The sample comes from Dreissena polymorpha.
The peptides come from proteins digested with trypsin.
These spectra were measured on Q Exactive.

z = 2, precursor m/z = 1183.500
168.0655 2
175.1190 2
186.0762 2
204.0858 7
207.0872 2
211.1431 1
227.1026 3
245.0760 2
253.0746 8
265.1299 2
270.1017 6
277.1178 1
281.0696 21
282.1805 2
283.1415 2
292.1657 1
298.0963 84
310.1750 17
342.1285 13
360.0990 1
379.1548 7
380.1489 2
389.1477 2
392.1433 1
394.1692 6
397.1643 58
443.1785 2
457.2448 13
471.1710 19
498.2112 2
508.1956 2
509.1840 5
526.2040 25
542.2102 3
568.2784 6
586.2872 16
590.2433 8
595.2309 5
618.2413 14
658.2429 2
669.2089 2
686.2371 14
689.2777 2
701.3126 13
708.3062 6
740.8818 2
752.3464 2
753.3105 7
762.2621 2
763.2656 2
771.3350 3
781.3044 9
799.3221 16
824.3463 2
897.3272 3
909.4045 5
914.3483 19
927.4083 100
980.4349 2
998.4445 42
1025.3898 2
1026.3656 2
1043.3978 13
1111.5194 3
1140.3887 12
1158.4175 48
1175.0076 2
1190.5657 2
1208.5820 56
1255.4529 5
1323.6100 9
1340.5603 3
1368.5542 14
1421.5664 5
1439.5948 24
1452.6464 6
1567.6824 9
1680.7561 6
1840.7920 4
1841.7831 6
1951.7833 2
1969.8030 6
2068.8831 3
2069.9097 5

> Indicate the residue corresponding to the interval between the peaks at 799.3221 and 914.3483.
The gap is 115.0262, which matches aspartate (D), residue mass 115.0269.

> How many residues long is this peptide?
19 amino acid residues.

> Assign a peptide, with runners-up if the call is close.
C(+57.02)HVEC(+57.02)LDEDPIAPEDEFYK
Confidence: confident, 99%

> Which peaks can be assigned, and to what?
m/z 211.1431: internal PI
m/z 227.1026: internal PE
m/z 245.0760: internal DE
m/z 270.1017: a2
m/z 277.1178: internal EF
m/z 282.1805: internal PIA
m/z 292.1657: y2-H2O
m/z 298.0963: b2
m/z 310.1750: y2
m/z 342.1285: internal EDP
m/z 379.1548: b3-H2O
m/z 389.1477: internal VEC(+57.02)
m/z 392.1433: internal DEF
m/z 397.1643: b3
m/z 457.2448: y3
m/z 471.1710: internal PEDE
m/z 498.2112: a4
m/z 508.1956: b4-H2O
m/z 526.2040: b4
m/z 568.2784: y4-H2O
m/z 586.2872: y4
m/z 618.2413: internal PEDEF
m/z 658.2429: a5
m/z 686.2371: b5
m/z 701.3126: y5
m/z 781.3044: b6-H2O
m/z 799.3221: b6
m/z 824.3463: b14-H2O++
m/z 909.4045: y7-H2O
m/z 914.3483: b7
m/z 927.4083: y7
m/z 980.4349: y8-H2O
m/z 998.4445: y8
m/z 1025.3898: b8-H2O
m/z 1043.3978: b8
m/z 1111.5194: y9
m/z 1158.4175: b9
m/z 1190.5657: y10-H2O
m/z 1208.5820: y10
m/z 1323.6100: y11
m/z 1340.5603: a11
m/z 1368.5542: b11
m/z 1421.5664: b12-H2O
m/z 1439.5948: b12
m/z 1452.6464: y12
m/z 1567.6824: y13
m/z 1680.7561: y14
m/z 1840.7920: y15
m/z 1841.7831: y15 M+1
m/z 2068.8831: y17

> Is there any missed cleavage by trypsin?
Zero.

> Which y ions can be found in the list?
y2, y3, y4, y5, y7, y8, y9, y10, y11, y12, y13, y14, y15 and y17.